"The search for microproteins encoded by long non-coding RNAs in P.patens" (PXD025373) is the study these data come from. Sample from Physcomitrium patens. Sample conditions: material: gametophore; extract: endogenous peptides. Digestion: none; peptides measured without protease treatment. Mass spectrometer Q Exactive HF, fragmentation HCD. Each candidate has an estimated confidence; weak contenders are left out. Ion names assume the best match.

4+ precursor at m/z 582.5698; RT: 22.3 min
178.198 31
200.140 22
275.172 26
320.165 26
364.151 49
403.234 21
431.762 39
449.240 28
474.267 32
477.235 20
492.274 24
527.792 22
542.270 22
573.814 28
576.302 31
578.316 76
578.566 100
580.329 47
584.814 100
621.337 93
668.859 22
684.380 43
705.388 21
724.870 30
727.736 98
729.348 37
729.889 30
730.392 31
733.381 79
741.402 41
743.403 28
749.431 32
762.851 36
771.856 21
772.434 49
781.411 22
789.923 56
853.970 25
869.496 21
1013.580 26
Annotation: y2 +KQ 275.172 | y3 +Q 403.234 | y4 +A 474.267 | y5 +F 621.337 | y6 +K 749.431 | y7^2 +L 431.762 | y10^2 +PAE 580.329 | y13^2 +NAN 729.889 | y19^3 705.388 | y20^3 +N 743.403 | b6 684.380 | b7 +G 741.402 | b8 +K 869.496 | b9^2 +N 492.274 | b10^2 +A 527.792 | b11^2 +N 584.814 | b13^2 +PA 668.859 | b14^2 +E 733.381 | b15^2 +L 789.923 | b16^2 +K 853.970 | b20^3 727.736 | b11-NH3^2 576.302 | b14-NH3^2 724.870 | b15-NH3^2 781.411 | precursor-NH3^4 578.316 | precursor-NH3^4 iso1 578.566 | y13^2 iso1 730.392
Suggested sequence: VNNRSIGKNANPAELKFAQKQ
Match probability: 0.99
Close rivals: none in contention
Modifications: none | Theoretical neutral mass: 2326.2506 Da | Mass error: -0.2 ppm | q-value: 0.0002 | Precursor neutral mass: 2326.250 Da | Stretches of unproven order: N3-I6, P12-A13